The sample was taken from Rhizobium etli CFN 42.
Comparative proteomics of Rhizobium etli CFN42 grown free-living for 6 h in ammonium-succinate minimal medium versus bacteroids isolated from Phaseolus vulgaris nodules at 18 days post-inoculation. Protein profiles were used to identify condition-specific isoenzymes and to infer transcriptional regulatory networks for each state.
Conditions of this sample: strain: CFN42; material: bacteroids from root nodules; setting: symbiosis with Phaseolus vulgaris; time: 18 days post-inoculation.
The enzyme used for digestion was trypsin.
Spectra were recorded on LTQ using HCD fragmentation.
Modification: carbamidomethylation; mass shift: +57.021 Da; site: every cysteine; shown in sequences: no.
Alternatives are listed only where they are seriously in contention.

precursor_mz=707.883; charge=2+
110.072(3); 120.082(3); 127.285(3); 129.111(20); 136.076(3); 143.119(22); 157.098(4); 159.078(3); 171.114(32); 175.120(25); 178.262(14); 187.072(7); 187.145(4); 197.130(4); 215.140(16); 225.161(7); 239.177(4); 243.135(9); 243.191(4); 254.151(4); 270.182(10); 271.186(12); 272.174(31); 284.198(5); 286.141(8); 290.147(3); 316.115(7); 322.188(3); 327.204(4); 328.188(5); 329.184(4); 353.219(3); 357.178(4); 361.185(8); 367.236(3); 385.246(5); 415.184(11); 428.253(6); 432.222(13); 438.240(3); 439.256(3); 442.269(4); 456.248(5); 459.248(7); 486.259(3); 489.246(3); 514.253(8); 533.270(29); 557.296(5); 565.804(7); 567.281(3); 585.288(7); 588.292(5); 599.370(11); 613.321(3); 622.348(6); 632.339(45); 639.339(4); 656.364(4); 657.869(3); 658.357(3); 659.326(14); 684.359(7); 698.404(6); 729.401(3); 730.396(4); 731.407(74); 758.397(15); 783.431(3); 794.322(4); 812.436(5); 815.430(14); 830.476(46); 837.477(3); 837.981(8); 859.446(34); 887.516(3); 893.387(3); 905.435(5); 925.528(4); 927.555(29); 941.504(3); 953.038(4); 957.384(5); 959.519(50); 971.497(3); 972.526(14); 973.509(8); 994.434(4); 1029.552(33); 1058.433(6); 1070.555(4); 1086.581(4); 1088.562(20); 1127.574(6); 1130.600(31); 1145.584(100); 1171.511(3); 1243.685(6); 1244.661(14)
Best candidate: GLVGEEVVVTAADR
P(correct): 0.99
Also possible: none close
Modifications: none
Molecular formula: C60H103N17O22
Intensity explained: 54%
Backbone bonds with an ion: 12 of 13
Organism: Rhizobium etli
Measured neutral mass: 1413.751 Da
Order taken from the database: G1-L2
Matched peaks:
1145.58 → y11
731.41 → y7
959.52 → y9
830.48 → y8
632.34 → y6
171.11 → b2
533.27 → y5
175.12 → y1
143.12 → a2
1088.56 → y10
1244.66 → y12
432.22 → y4
415.18 → internal-VGEE
270.18 → b3
286.14 → internal-VGE
361.19 → y3
187.07 → internal-GE
316.12 → internal-GEE
684.36 → b7
585.29 → b6
428.25 → a5
1127.57 → y11-H2O
328.19 → internal-EVV
456.25 → b5
557.30 → a6
327.20 → b4
656.36 → a7
1070.56 → y10-H2O
157.10 → internal-VG
941.50 → y9-H2O
783.43 → b8
290.15 → y2
159.08 → internal-GE-CO
438.24 → b5-H2O
567.28 → b6-H2O